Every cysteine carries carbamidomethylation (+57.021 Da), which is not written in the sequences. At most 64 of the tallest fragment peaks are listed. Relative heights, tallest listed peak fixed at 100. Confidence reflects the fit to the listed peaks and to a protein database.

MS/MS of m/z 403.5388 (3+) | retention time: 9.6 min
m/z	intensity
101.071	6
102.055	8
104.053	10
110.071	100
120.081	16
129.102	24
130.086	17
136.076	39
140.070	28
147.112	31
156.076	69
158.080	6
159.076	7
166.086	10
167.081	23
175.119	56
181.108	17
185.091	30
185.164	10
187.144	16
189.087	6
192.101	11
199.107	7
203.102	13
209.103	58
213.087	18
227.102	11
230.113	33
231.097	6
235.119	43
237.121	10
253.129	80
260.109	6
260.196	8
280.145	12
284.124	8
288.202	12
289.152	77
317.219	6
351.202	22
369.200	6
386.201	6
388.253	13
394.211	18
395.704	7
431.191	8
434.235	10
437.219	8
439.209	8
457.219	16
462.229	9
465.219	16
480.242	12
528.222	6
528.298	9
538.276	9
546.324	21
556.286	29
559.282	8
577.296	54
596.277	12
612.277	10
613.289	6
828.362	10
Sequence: AHVEVNPESAR (confidence 0.99)
Modified residues: none
Calculated mass: 1207.5945 Da
Backbone bonds with an ion: 4 of 10
Measured neutral mass: 1207.595 Da
Identified fragments:
mz,ion
110.071,imm(H)
209.103,b2
175.119,y1
181.108,a2
280.145,y5++
462.229,y4
559.282,y5
102.055,imm(E)

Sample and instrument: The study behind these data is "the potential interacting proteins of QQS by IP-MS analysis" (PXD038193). Organism of origin: Arabidopsis thaliana. Sample details: material: anthers; time: flower stage 12-15; genotype: QQS overexpression (35S:QQS-GFP); extract: anti-GFP immunoprecipitation. The peptides come from proteins digested with trypsin. For these measurements the instrument was LTQ and fragmentation was done by HCD.